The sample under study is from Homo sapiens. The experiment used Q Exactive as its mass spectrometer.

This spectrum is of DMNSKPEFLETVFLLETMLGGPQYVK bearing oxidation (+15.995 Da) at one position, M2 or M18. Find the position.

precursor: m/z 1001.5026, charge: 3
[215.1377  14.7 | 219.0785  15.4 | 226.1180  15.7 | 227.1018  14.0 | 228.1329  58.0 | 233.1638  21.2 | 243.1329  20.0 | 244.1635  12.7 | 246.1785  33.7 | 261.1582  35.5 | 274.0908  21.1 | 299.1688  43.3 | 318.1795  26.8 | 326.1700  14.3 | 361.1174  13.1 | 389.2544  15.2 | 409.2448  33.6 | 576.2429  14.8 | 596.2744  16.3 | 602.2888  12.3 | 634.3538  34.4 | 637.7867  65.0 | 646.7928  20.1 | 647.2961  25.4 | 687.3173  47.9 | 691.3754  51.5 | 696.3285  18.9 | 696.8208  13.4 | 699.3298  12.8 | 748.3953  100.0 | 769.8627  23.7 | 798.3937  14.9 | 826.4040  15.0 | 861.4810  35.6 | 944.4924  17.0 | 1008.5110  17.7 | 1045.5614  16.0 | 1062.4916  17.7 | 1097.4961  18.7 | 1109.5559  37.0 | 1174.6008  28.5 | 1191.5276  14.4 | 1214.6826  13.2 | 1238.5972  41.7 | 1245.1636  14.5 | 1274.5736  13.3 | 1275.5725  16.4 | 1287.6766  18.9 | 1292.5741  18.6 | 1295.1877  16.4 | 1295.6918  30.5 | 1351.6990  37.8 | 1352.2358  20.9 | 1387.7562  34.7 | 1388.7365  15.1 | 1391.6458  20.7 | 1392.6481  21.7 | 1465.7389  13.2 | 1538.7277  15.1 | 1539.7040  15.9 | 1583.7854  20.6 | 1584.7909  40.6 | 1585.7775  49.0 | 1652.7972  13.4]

Judged by y10 at 1109.5559, y11 at 1238.5972 and y12 at 1351.6990, the fit is to M18 and not to M2. The modified residue is M18: DMNSKPEFLETVFLLETM[+15.9949]LGGPQYVK.

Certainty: 0.99
Identified fragments:
246.1785	y2
409.2448	y3
634.3538	y5
691.3754	y6
748.3953	y7
861.4810	y8
1008.5110	y9
1109.5559	y10
1238.5972	y11
1351.6990	y12
361.1174	b3
576.2429	b5
1062.4916	b9
1191.5276	b10
596.2744	b10++
1292.5741	b11
646.7928	b11++
1391.6458	b12
696.3285	b12++
1538.7277	b13
769.8627	b13++
826.4040	b14++
1045.5614	y10-CH4SO
1174.6008	y11-CH4SO
1287.6766	y12-CH4SO
1274.5736	b11-H2O
637.7867	b11-H2O++
687.3173	b12-H2O++
219.0785	a2
215.1377	int(LE-CO)
226.1180	int(PQ)
227.1018	int(PE)
228.1329	int(LGG)
233.1638	int(FL-CO)
243.1329	int(LE)
261.1582	int(FL)
647.2961	b11++ 13C
696.8208	b12++ 13C
1275.5725	b11-H2O 13C
1392.6481	b12 13C